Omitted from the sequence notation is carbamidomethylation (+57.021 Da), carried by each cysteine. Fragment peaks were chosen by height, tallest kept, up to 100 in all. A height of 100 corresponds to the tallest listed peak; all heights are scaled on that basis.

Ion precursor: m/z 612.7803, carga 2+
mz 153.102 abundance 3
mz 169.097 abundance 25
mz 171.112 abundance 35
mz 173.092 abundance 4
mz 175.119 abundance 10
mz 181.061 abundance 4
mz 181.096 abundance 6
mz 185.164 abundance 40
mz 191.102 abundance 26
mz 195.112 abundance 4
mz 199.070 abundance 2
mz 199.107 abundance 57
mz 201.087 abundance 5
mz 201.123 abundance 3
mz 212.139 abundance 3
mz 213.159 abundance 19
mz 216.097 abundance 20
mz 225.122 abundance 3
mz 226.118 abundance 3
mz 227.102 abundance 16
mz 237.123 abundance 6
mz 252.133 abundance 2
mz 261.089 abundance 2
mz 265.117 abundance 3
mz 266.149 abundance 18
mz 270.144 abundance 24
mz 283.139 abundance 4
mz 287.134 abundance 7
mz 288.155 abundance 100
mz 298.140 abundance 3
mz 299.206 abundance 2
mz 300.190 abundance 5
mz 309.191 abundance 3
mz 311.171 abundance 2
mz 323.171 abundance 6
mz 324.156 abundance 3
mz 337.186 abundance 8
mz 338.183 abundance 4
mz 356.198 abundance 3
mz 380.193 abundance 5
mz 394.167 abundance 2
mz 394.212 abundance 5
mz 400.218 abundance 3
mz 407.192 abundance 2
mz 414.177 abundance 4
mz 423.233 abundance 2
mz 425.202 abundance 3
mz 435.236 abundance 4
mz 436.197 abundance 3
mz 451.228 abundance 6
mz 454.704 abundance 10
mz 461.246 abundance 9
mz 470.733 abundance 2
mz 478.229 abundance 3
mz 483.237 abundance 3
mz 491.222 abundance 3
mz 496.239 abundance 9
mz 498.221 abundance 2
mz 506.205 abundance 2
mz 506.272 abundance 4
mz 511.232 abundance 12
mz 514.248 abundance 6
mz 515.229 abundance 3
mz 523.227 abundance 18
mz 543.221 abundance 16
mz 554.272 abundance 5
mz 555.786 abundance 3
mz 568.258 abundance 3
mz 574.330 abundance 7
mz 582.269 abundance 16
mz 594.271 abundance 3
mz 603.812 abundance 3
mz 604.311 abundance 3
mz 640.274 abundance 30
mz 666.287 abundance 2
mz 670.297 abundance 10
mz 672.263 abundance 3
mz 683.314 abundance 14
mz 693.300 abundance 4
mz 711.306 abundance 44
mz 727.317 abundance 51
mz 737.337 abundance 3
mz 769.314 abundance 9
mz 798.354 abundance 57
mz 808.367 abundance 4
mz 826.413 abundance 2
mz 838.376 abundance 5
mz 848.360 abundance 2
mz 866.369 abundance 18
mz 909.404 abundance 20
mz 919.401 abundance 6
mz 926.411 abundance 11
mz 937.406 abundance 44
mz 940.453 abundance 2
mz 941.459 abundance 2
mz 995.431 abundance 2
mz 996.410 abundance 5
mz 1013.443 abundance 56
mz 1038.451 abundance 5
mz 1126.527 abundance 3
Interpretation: APPAGGMEPEPTA - 99%
Elemental formula: C52H81N13O19S
Error: -2.6 ppm
Cleavages seen: 10 of 12
Protein: ATP-dependent zinc metalloprotease FtsH (ftsH, Q5LNU8)
Protein's organism: Ruegeria pomeroyi
Measured neutral mass: 1223.546 Da
Residues the ladder does not order: A1-P2, T12-A13
Ions assigned:
- y3, 288.155
- b10, 937.406
- b8, 711.306
- y2, 191.102
- b2, 169.097
- y3-H2O, 270.144
- b3, 266.149
- b7, 582.269
- internal-PAGGME, 543.221
- a8, 683.314
- internal-PPAGGM, 511.232
- y5-H2O, 496.239
- b4, 337.186
- y5, 514.248
- b10-H2O, 919.401
- b6, 451.228
- internal-PPAG, 323.171
- internal-PPAGG, 380.193
- a7, 554.272
- b5, 394.212
- y11-H2O, 1038.451
- b8-H2O, 693.300
- y2-H2O, 173.092
- internal-PAGGM, 414.177
- internal-PAGG, 283.139
- b9, 808.367
- a4, 309.191
- internal-PAG, 226.118
- internal-PEPT, 425.202
- internal-PEP, 324.156
- a6, 423.233
Further peaks fit a co-eluting peptide: VLSQAGFSCTR/2 at m/z 613.30, with y1 175.119, b2 213.159, b3 300.190, y3 436.197, y4 523.227, y5 670.297, y6 727.317, y7 798.354, y8 926.411, y9 1013.443, y10 1126.527

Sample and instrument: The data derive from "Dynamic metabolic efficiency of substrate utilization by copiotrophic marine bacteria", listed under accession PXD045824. Species listed for the study: Alteromonas macleodii and Ruegeria pomeroyi DSS-3. Sample conditions: strain: DSS-3; material: cells; medium: acetate. enzyme=trypsin. Spectrometer: Orbitrap Fusion.